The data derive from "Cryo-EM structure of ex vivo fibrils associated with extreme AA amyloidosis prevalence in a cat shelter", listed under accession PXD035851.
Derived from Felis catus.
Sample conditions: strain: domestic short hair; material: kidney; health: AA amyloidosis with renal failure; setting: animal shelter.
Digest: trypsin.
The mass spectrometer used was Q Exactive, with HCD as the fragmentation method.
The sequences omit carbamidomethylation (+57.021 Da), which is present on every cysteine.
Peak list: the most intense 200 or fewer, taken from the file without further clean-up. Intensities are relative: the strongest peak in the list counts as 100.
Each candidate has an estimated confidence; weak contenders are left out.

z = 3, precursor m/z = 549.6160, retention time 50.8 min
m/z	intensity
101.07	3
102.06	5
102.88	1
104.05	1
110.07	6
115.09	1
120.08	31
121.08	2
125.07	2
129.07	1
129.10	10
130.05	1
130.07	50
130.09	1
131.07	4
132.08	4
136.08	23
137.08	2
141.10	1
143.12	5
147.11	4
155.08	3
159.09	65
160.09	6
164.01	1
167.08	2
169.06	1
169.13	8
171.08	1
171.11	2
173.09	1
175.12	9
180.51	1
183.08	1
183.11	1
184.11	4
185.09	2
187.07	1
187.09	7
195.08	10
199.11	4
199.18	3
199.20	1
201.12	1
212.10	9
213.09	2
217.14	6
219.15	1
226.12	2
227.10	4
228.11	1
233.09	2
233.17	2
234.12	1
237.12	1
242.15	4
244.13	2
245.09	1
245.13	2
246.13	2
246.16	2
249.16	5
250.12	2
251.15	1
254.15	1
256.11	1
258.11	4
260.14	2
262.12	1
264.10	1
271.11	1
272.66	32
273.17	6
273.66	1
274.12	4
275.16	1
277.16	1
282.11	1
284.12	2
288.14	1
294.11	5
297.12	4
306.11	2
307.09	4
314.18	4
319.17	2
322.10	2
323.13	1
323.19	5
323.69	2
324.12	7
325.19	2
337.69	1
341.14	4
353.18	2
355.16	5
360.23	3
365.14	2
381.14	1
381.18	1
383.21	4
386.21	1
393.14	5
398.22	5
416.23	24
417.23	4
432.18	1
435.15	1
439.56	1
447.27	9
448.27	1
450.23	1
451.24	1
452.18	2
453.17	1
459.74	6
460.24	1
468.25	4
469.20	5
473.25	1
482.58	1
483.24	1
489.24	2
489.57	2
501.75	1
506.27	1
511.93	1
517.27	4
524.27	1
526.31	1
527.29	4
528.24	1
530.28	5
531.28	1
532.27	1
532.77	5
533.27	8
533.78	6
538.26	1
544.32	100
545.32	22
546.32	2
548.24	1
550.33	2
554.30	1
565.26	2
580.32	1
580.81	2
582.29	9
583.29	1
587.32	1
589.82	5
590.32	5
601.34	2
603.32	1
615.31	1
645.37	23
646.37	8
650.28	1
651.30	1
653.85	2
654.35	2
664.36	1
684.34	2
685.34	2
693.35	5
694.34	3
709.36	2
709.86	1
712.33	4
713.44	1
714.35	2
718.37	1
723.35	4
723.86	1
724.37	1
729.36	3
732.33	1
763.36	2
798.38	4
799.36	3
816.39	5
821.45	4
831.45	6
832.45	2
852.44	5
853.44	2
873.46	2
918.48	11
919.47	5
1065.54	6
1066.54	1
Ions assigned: 101.07 internal-GA-CO, 102.06 imm E, 120.08 imm F, 121.08 imm F isotope, 129.07 internal-GA, 129.10 y1-H2O, 130.09 y1-NH3, 147.11 y1, 159.09 imm W, 160.09 imm W isotope, 167.08 internal-PS-H2O, 169.06 internal-EG-H2O, 171.11 internal-TP-CO, 184.11 a2, 185.09 internal-PS, 187.07 internal-EG, 195.08 b2-NH3, 199.11 internal-TP, 212.10 b2, 227.10 internal-PE, 242.15 internal-GAL, 246.13 internal-SW-CO, 256.11 internal-SW-H2O, 258.11 internal-EGA, 260.14 internal-WT-CO, 272.66 y5++, 273.17 y5++ isotope, 273.66 y5++ 2nd isotope, 274.12 internal-SW, 284.12 internal-PEG, 288.14 internal-WT, 314.18 y6-H2O++, 323.13 b3-H2O, 323.19 y6++, 323.69 y6++ isotope, 324.12 b3-NH3, 341.14 b3, 355.16 internal-PEGA, 360.23 y3, 381.14 b4-NH3, 398.22 internal-PSGR, 416.23 y7++, 447.27 y4, 448.27 y4 isotope, 452.18 b5-NH3, 453.17 b5-NH3 isotope, 459.74 y8++, 460.24 y8++ isotope, 468.25 internal-PEGAL, 469.20 b5, 524.27 y9-H2O++, 526.31 y5-H2O, 527.29 y5-NH3, 533.27 y9++, 533.78 y9++ isotope, 544.32 y5, 545.32 y5 isotope, 546.32 y5 2nd isotope, 554.30 a6, 565.26 b6-NH3, 580.81 y10-H2O++, 582.29 b6, 583.29 b6 isotope, 589.82 y10++, 590.32 y10++ isotope, 615.31 internal-PEGALF, 645.37 y6, 646.37 y6 isotope, 653.85 y12++, 654.35 y12++ isotope, 712.33 b7-NH3, 718.37 y13++, 729.36 b7, 798.38 b8-H2O, 799.36 b8-NH3, 816.39 b8, 831.45 y7, 832.45 y7 isotope, 918.48 y8, 1065.54 y9, 1066.54 y9 isotope
Likeliest peptide: NPEGALFSWTPSGRK
P(correct): 99%
Close rivals: -
PTMs: none | Molecular formula: C74H111N21O22 | Mass error: +3.0 ppm | Matched intensity: 64%